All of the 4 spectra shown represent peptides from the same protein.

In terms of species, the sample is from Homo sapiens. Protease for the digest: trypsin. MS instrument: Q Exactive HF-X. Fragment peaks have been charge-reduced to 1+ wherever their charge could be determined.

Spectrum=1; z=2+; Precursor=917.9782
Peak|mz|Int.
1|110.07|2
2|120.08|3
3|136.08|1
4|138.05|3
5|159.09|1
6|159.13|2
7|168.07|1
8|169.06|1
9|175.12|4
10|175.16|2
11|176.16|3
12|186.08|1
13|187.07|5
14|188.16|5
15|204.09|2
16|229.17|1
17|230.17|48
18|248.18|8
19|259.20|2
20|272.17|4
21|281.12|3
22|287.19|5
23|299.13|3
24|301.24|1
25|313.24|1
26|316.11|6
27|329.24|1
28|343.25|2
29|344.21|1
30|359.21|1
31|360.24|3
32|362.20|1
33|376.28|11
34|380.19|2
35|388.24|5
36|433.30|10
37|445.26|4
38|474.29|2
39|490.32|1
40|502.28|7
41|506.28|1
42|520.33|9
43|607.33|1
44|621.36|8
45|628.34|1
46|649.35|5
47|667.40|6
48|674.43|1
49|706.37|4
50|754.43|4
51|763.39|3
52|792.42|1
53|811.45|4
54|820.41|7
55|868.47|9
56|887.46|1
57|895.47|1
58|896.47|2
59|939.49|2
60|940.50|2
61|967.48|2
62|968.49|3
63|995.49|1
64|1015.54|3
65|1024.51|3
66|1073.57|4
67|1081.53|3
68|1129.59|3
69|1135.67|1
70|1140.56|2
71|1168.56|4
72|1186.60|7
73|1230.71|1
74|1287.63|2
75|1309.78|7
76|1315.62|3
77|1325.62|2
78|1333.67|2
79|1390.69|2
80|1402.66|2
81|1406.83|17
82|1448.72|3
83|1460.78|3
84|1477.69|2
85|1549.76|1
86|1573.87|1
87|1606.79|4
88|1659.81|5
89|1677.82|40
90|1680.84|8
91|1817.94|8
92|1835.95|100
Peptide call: (tmt)-GTGGFGGGFGGSFSGK(tmt) (confidence 99%)
Ion assignments: 120.08 [imm F] | 230.17 [cleaved tag] | 259.20 [a1] | 287.19 [b1] | 360.24 [a2] | 376.28 [y1] | 388.24 [b2] | 433.30 [y2] | 445.26 [b3] | 474.29 [a4] | 502.28 [b4] | 520.33 [y3] | 621.36 [a5] | 649.35 [b5] | 667.40 [y4] | 706.37 [b6] | 754.43 [y5] | 763.39 [b7] | 792.42 [a8] | 811.45 [y6] | 820.41 [b8] | 868.47 [y7] | 939.49 [a9] | 940.50 [a9 M+1] | 967.48 [b9] | 968.49 [b9 M+1] | 1015.54 [y8] | 1024.51 [b10] | 1081.53 [b11] | 1129.59 [y10] | 1140.56 [a12] | 1168.56 [b12] | 1186.60 [y11] | 1287.63 [a13] | 1315.62 [b13] | 1333.67 [y12] | 1390.69 [y13] | 1402.66 [b14]

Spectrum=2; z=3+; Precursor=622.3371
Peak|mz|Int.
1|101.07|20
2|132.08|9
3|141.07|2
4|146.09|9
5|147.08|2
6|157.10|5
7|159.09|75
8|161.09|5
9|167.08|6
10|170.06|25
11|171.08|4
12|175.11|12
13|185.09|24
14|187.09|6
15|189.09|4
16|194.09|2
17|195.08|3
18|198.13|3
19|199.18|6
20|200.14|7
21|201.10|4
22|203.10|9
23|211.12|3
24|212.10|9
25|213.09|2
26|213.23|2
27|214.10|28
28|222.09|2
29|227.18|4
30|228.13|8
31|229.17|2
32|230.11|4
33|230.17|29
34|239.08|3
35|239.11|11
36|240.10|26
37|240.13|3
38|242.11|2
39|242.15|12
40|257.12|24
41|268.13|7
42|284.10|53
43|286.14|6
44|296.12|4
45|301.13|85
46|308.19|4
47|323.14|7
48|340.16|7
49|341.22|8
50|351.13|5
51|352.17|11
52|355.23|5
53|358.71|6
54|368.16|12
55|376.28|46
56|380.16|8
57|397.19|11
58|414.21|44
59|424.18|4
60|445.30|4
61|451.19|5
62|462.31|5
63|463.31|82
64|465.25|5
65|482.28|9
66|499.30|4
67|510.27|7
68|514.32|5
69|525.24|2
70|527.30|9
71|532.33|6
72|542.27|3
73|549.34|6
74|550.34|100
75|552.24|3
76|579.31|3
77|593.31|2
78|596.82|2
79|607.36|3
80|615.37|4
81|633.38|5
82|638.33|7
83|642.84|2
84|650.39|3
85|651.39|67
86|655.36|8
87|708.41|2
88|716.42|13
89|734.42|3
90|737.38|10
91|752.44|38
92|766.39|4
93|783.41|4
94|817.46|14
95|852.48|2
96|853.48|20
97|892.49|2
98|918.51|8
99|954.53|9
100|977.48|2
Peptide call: WNLLQQQTTTTSSK(tmt) (confidence 99%)
Ion assignments: 101.07 [imm Q] | 159.09 [imm W] | 161.09 [TS-CO internal] | 171.08 [TS-H2O internal] | 175.11 [TT-CO internal] | 185.09 [TT-H2O internal] | 189.09 [TS internal] | 199.18 [LL-CO internal] | 200.14 [NL-CO internal] | 203.10 [TT internal] | 212.10 [QT-H2O internal] | 227.18 [LL internal] | 228.13 [NL internal] | 230.11 [QT internal] | 230.17 [cleaved tag] | 242.15 [LQ internal] | 257.12 [QQ internal] | 284.10 [b2-NH3] | 301.13 [b2] | 341.22 [NLL internal] | 355.23 [LLQ internal] | 376.28 [y1] | 397.19 [b3-NH3] | 414.21 [b3] | 445.30 [y2-H2O] | 463.31 [y2] | 499.30 [a4] | 510.27 [b4-NH3] | 527.30 [b4] | 532.33 [y3-H2O] | 550.34 [y3] | 596.82 [y9-H2O++] | 633.38 [y4-H2O] | 638.33 [b5-NH3] | 651.39 [y4] | 655.36 [b5] | 734.42 [y5-H2O] | 752.44 [y5] | 766.39 [b6-NH3] | 783.41 [b6] | 853.48 [y6] | 954.53 [y7]

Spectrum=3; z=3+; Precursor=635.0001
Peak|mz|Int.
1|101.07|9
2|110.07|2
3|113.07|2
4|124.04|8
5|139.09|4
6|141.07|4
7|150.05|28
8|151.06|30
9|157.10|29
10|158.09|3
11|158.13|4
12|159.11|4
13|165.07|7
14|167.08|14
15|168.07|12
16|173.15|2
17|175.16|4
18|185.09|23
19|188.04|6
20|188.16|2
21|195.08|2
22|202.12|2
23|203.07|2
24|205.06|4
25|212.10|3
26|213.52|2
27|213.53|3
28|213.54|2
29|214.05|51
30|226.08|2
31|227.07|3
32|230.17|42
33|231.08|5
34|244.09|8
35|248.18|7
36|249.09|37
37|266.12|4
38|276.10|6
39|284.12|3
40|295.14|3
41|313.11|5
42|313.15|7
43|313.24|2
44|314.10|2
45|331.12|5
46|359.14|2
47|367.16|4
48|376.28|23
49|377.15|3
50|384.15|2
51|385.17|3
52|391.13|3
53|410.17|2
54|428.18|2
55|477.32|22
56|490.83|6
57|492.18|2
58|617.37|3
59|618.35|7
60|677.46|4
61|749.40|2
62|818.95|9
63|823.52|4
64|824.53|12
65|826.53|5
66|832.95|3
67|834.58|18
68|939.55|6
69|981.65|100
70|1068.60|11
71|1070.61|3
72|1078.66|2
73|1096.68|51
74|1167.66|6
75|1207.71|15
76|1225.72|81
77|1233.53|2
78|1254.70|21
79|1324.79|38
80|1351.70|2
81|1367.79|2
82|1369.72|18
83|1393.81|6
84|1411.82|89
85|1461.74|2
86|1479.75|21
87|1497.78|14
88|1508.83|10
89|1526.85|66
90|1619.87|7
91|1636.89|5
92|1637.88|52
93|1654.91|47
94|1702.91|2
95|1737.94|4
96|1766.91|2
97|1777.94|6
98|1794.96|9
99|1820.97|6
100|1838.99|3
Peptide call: TM(ox)QDSVEDFK(tmt)TK(tmt) (confidence 99%)
Ion assignments: 101.07 [imm Q] | 185.09 [b2-CH4SO] | 203.07 [DS internal] | 230.17 [cleaved tag] | 231.08 [b2-H2O] | 244.09 [QD internal] | 249.09 [b2] | 276.10 [M(ox)Q internal] | 313.11 [QDS-H2O internal] | 313.15 [b3-CH4SO] | 331.12 [QDS internal] | 359.14 [b3-H2O] | 376.28 [y1] | 377.15 [b3] | 391.13 [M(ox)QD internal] | 428.18 [b4-CH4SO] | 477.32 [y2] | 492.18 [b4] | 749.40 [EDFK(tmt) internal] | 818.95 [y10-H2O++] | 834.58 [y3] | 981.65 [y4] | 1078.66 [y5-H2O] | 1096.68 [y5] | 1207.71 [y6-H2O] | 1225.72 [y6] | 1324.79 [y7] | 1393.81 [y8-H2O] | 1411.82 [y8] | 1508.83 [y9-H2O] | 1526.85 [y9] | 1636.89 [y10-H2O] | 1637.88 [y10-NH3] | 1654.91 [y10] | 1737.94 [y11-CH4SO]

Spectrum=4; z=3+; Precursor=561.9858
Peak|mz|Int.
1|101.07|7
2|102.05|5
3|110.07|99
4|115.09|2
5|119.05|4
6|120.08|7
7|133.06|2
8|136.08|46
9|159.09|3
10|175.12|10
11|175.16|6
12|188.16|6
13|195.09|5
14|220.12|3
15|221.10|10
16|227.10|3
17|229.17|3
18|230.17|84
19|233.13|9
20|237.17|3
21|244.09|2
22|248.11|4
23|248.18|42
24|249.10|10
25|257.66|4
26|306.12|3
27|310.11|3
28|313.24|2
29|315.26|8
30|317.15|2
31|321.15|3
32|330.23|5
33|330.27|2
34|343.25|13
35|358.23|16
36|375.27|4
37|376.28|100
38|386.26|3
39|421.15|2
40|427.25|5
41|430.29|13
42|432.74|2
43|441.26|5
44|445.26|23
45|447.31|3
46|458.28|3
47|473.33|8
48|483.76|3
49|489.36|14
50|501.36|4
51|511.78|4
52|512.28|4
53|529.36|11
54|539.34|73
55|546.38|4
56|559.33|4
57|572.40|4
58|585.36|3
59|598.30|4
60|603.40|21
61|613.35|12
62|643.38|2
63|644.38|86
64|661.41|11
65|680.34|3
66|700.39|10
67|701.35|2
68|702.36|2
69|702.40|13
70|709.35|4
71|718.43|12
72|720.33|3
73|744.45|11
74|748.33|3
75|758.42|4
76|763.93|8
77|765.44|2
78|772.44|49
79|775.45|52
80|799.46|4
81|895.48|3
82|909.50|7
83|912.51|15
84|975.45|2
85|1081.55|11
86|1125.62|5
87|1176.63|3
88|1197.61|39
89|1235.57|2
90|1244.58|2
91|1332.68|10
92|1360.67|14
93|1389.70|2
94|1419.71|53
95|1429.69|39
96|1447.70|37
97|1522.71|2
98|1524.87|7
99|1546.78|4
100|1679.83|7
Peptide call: (tmt)-ISVDQHGDNLK(tmt) (confidence 99%)
Ion assignments: 101.07 [imm Q] | 110.07 [imm H] | 195.09 [HG internal] | 230.17 [cleaved tag] | 244.09 [DQ internal] | 310.11 [HGD internal] | 315.26 [a1] | 343.25 [b1] | 376.28 [y1] | 430.29 [b2] | 483.76 [b7++] | 489.36 [y2] | 501.36 [a3] | 511.78 [y7-H2O++] | 512.28 [y7-NH3++] | 529.36 [b3] | 598.30 [b9++] | 603.40 [y3] | 644.38 [b4] | 718.43 [y4] | 744.45 [a5] | 758.42 [y5-NH3] | 772.44 [b5] | 775.45 [y5] | 895.48 [y6-NH3] | 909.50 [b6] | 912.51 [y6] | 1081.55 [b8]

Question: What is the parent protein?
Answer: Keratin, type II cytoskeletal 4 (KRT4, P19013).

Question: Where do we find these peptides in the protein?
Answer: GTGGFGGGFGGSFSGK (81-96), WNLLQQQTTTTSSK (169-182), TMQDSVEDFKTK (215-226), ISVDQHGDNLK (339-349).

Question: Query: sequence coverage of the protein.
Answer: 53 of 520 amino acid residues (10%).